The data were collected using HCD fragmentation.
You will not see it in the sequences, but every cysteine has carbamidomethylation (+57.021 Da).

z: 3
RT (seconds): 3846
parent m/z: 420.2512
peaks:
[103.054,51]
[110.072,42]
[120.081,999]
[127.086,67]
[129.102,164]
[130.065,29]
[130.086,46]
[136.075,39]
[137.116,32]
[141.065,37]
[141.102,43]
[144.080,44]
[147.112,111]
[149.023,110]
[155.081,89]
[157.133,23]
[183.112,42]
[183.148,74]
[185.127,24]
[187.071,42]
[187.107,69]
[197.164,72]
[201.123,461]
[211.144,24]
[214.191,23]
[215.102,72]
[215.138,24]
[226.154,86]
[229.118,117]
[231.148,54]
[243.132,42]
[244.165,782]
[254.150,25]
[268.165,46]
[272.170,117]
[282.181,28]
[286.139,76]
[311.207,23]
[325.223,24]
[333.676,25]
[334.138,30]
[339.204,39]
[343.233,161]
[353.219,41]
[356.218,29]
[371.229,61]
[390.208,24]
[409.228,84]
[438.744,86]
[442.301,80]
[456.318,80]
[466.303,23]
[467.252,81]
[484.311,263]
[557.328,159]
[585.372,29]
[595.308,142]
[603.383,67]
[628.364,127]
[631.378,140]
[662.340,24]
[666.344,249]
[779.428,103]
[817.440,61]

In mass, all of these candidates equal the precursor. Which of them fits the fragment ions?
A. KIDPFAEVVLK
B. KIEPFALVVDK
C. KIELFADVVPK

Option C. Matched b and y ion counts: 1 for A, 2 for B and 11 for C.

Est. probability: 99%
Peak identities: 147.112 -> y1, 244.165 -> y2, 343.233 -> y3, 442.301 -> y4, 557.328 -> y5, 628.364 -> y6, 371.229 -> b3, 484.311 -> b4, 631.378 -> b5, 817.440 -> b7, 409.228 -> b7(2+), 129.102 -> y1-H2O, 130.086 -> y1-NH3, 226.154 -> y2-H2O, 325.223 -> y3-H2O, 353.219 -> b3-H2O, 466.303 -> b4-H2O, 214.191 -> a2, 456.318 -> a4, 603.383 -> a5, 187.071 -> AD internal, 187.107 -> DV-CO internal, 215.102 -> DV internal, 215.138 -> IE-CO internal, 243.132 -> IE internal, 286.139 -> ADV internal, 334.138 -> FAD internal, 356.218 -> IEL internal, 120.081 -> immonium F